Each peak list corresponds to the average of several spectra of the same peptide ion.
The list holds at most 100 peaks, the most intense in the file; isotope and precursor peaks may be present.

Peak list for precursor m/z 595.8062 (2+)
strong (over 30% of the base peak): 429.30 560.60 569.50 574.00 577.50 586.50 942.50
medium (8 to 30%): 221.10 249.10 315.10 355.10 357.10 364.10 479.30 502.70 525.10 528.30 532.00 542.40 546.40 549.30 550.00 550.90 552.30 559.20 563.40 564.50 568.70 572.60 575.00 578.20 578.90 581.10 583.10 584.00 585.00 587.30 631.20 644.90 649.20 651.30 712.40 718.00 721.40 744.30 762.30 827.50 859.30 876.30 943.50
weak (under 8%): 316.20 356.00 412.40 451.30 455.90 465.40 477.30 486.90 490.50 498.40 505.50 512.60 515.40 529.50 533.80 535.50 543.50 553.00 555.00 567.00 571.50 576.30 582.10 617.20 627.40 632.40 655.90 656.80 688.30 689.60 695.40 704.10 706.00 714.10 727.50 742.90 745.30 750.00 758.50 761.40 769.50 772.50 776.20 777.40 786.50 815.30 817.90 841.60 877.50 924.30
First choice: TFDDLGINPAK (prob. 99%)
PTMs: none
Intensity explained: 34%
Source protein: Ubiquitin-activating enzyme E1-like (uba2, O42939)
Protein's organism: Schizosaccharomyces pombe
Interpreted peaks:
221.10 → a2
249.10 → b2
315.10 → y3
364.10 → b3
429.30 → y4
451.30 → a4
479.30 → b4
542.40 → y5
543.50 → y5 isotope
586.50 → precursor-18^2
631.20 → b6-18
695.40 → y7-17
712.40 → y7
744.30 → b7-18
762.30 → b7
827.50 → y8
942.50 → y9
943.50 → y9 isotope

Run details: The biological source of the sample is Schizosaccharomyces pombe. Fragmentation by CID. The fragment scans are low resolution (about ±0.5 m/z).